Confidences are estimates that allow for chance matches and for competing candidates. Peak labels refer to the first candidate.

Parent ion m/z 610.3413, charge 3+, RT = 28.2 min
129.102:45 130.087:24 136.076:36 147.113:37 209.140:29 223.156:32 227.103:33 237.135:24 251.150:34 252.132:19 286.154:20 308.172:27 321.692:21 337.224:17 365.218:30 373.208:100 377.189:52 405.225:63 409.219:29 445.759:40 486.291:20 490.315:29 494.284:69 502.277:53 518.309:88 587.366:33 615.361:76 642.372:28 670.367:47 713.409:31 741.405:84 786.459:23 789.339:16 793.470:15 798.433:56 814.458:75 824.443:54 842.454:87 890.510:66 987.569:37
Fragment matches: y_1 +K (147.113), y_3 +PE (373.208), y_4 +I (486.291), y_8 (890.510), y_8^2+ (445.759), y_9 +P (987.569), y_9^2+ (494.284), b_3 +GYR (377.189), b_5^2+ +PP (286.154), b_6 +V (670.367), b_7 +A (741.405), b_8 +T (842.454), y_1-H2O (129.102), y_1-NH3 (130.087), b_8-H2O (824.443), a_6 (642.372), a_7 (713.409), a_8 (814.458), internal-IH-CO (223.156), internal-PE (227.103), internal-IH (251.150), internal-PPG (252.132), internal-GIH (308.172), internal-PPVA (365.218), internal-PGIH (405.225), internal-PPGIH (502.277), internal-PGIHI (518.309), internal-PPGIHI (615.361), imm Y (136.076)
Peptide: GYRPPVATPPGIHIPEK
Assignment confidence: 99%
Next best: none found
Molecular formula: C85H133N23O22
Calculated mass: 1827.9996 Da
Mass error: +1.4 ppm
Intensity explained: 83%
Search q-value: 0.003
Neutral mass: 1828.002 Da
Specificity: one end was not made by the enzyme

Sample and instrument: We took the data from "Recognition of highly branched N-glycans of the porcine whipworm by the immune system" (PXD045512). The analysed material came from Trichuris suis. The proteins underwent trypsin digestion. Instrument: Q Exactive.